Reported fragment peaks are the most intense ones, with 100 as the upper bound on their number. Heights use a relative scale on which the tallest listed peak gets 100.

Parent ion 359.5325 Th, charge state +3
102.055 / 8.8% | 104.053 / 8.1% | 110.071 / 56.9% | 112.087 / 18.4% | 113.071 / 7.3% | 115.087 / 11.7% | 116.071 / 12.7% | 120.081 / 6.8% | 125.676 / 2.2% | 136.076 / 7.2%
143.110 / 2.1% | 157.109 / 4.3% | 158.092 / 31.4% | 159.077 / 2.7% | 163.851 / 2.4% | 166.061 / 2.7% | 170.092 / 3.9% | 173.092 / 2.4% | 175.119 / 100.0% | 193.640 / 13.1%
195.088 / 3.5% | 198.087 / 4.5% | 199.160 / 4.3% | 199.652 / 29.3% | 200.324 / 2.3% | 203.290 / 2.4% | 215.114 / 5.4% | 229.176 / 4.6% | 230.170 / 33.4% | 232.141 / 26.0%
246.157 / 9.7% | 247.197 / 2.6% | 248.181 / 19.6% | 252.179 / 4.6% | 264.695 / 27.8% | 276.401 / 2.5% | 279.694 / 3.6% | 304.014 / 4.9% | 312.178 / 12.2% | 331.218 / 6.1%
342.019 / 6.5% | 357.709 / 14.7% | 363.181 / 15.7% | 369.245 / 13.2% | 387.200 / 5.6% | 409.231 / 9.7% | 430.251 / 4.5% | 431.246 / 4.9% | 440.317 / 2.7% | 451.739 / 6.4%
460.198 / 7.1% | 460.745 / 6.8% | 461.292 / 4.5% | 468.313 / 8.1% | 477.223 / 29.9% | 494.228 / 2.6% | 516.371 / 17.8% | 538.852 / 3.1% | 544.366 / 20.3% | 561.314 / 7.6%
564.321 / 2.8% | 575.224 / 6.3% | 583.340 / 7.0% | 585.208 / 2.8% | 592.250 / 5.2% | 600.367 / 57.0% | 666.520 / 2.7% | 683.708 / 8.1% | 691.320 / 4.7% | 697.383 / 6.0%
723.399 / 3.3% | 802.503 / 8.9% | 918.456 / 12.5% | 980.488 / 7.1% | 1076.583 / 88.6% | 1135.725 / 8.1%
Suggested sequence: (tmt)-RVDNMGR
Probability: 99%
PTMs: a TMT 6/10/11-plex tag on the N-terminus; Intensity explained: 54%; Cleavages seen: 6 of 6; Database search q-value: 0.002; Neutral mass: 1075.576 Da; Stretches of unproven order: none
Assignments:
y(1)+: 175.119
y(2)+: 232.141
y(3)+: 363.181
y(4)+: 477.223
y(5)+: 592.250
y(5)+++: 198.087
y(6)+: 691.320
b(1)++: 193.640
b(3)+: 600.367
b(4)++: 357.709
b(6)++: 451.739
y(1)-H2O+: 157.109
y(1)-NH3+: 158.092
y(2)-NH3+: 215.114
y(4)-NH3+: 460.198
y(5)-NH3+: 575.224
b(2)-NH3+: 468.313
b(3)-NH3+: 583.340
b(4)-NH3+: 697.383
p+: 1076.583
Imm-M: 104.053
Imm-R-NH3: 112.087
intact tag: 230.170

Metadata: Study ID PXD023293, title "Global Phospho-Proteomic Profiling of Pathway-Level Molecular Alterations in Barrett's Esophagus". This sample is of Homo sapiens origin. Recorded for this sample: material: esophageal biopsy; multiplexed: Barrett's esophagus, paired adjacent normal and non-Barrett's control biopsies. For digestion, trypsin was used. Spectra from Q Exactive HF-X. Where isotope peaks gave a fragment's charge, it was converted to its singly charged m/z.